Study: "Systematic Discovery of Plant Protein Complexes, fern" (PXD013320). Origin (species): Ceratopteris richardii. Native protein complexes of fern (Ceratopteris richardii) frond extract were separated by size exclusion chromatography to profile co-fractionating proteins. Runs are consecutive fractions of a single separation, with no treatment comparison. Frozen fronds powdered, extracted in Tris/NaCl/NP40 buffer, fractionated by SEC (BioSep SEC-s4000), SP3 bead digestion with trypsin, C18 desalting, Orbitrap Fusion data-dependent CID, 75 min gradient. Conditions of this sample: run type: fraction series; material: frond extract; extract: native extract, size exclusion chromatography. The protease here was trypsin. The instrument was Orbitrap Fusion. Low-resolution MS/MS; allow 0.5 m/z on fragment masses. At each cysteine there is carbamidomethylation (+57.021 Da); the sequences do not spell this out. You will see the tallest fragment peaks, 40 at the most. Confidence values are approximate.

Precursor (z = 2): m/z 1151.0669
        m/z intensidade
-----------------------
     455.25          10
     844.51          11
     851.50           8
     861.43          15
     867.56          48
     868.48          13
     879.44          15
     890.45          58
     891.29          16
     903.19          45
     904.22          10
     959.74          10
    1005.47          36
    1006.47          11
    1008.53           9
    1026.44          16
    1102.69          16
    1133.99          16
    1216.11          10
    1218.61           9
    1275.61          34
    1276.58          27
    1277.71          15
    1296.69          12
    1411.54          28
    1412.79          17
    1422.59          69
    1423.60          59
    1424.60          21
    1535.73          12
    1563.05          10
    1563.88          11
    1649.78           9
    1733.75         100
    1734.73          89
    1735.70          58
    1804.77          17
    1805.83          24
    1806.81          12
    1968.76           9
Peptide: GYYIAPTIFGNVDPSMEIWK, 0.99
Monoisotopic mass: 2300.1187 Da
Error: +0.2 ppm
Share of listed intensity explained: 76%
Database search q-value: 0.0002
Protein's organism: Ceratopteris richardii
Observed mass: 2300.119 Da
Residues whose order the peaks leave open: G1-Y3, P6-T7, N11-V12, P14-I18, W19-K20
Labelled peaks: y7 (890.45), y8 (1005.47), y10 (1218.61), y11 (1275.61), y12 (1422.59), y13 (1535.73), y15 (1733.75), y15^2 (867.56), y16 (1804.77), y16^2 (903.19), y17^2 (959.74), b8 (879.44), b9 (1026.44), b12 (1296.69), b13 (1411.54), b18 (1968.76), b8-H2O (861.43), b9-H2O (1008.53), a8 (851.50), y7+i (891.29), y8+i (1006.47), y11+i (1276.58), y12+i (1423.60), y15+i (1734.73), y16+i (1805.83)